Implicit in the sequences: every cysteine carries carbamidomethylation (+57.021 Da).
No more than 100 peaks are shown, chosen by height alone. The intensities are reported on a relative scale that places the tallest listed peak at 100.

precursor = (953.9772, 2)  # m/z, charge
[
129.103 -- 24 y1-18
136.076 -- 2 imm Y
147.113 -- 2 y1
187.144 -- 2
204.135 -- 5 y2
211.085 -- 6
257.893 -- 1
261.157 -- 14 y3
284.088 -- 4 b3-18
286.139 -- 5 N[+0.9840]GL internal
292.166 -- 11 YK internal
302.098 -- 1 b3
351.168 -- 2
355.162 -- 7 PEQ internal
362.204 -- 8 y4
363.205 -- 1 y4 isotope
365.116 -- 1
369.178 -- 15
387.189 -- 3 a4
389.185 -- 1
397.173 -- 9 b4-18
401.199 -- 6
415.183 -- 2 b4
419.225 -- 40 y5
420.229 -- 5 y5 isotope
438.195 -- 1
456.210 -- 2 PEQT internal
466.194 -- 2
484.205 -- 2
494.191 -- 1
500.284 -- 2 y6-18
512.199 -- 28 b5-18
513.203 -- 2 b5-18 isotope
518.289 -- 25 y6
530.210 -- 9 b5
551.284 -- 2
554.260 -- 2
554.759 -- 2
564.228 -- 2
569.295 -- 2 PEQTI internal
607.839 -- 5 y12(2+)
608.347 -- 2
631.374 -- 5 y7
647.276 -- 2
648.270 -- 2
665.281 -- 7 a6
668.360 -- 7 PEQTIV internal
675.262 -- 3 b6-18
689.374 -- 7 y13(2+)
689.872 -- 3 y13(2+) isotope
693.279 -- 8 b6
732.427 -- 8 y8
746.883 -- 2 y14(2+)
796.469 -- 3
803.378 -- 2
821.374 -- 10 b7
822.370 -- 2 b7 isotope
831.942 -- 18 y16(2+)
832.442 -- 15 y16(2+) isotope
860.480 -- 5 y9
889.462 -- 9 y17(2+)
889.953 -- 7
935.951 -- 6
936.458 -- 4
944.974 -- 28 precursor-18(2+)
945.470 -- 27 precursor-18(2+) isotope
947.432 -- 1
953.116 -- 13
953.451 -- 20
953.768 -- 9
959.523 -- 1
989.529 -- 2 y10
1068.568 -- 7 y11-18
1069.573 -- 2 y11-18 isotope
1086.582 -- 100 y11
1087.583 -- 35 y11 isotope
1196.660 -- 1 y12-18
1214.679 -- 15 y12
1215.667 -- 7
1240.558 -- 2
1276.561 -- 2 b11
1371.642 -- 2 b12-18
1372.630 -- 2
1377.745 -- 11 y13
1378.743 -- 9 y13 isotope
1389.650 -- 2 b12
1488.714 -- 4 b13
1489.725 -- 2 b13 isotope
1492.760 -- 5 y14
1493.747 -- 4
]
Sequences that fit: {"EN[+0.9840]GLDYKPEQTIVGTGGK": 0.98}
Chemical formula: C82H131N21O31
Monoisotopic mass: 1905.9320 Da
Error: +4.1 ppm
Backbone bonds with an ion: 17 of 17
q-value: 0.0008
Protein: Aminotransferase (aspC, Q57C18)
Taxon: Brucella abortus
Observed mass: 1905.940 Da
Order not shown by the fragments: none

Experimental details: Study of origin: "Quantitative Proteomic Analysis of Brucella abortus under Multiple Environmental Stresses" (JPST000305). Sample source (organism): Brucella abortus. Conditions of this sample: strain: 104-M; material: cells. Proteins were proteolysed with trypsin. Instrument of acquisition: Q Exactive.